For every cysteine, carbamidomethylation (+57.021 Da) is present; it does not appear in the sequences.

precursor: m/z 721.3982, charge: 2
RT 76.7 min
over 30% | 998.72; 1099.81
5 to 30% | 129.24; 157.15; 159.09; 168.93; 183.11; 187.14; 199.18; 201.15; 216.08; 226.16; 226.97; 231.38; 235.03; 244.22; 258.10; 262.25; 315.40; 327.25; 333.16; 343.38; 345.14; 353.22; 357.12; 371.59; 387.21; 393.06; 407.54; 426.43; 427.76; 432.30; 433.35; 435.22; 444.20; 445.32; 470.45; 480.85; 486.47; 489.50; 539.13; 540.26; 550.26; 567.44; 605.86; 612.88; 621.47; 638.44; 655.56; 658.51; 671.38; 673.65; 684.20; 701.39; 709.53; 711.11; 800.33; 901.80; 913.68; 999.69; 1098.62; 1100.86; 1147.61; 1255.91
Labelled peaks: {"y(3)+": 333.16, "y(4)+": 432.30, "y(5)+": 489.50, "y(7)+": 673.65, "y(9)+": 901.80, "y(10)+": 998.72, "y(11)+": 1099.81, "y(13)+": 1255.91, "b(2)+": 187.14, "b(3)+": 244.22, "b(4)+": 343.38, "y(1)-H2O+": 129.24, "y(7)-H2O+": 655.56, "b(3)-H2O+": 226.16, "b(5)-H2O+": 426.43, "a(4)+ or y(3)-H2O+": 315.40, "y(10)+ M+1": 999.69, "y(11)+ M+1": 1100.86}
Candidates:
* VSGVTPLDLAGVGEK: firm, 99%
PTMs: none; Mass error: -0.4 ppm; Intensity explained: 47%; Protein: Exopolyphosphatase (DR_A0185, Q9RYW9); Species: Deinococcus radiodurans; Precursor neutral mass: 1440.782 Da; Stretches of unproven order: V1-S2, L7-D8, L9-A10, G13-K15

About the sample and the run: Digestion of the proteins employed trypsin. The peptide ions were fragmented by HCD. Fragments were measured at unit resolution, so match them within 0.5 m/z.